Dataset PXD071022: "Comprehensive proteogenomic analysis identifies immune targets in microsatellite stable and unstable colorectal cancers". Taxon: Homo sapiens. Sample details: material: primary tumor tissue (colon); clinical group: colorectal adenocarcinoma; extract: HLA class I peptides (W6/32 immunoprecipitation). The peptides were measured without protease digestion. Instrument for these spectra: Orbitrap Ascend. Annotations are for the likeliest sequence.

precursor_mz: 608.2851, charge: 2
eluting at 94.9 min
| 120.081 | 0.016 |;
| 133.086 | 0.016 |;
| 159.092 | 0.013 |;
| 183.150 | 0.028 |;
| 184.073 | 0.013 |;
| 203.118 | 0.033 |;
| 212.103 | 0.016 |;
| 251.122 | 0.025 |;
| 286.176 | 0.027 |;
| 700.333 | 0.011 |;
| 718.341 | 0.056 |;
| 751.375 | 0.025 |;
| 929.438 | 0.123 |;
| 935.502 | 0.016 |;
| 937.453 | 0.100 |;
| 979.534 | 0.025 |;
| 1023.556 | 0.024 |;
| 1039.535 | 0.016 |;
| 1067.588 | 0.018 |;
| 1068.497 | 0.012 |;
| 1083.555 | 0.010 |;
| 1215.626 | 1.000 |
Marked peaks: 751.375 is y6; 937.453 is y7; 1068.497 is y8; 251.122 is a2; 120.081 is imm(F); 159.092 is imm(W)
Best candidate: FMWNERLGY
Reliability: 0.90
Modified residues: none
Theoretical neutral mass: 1214.5543 Da
Precursor mass error: +1.1 ppm
Bond coverage: 3 of 8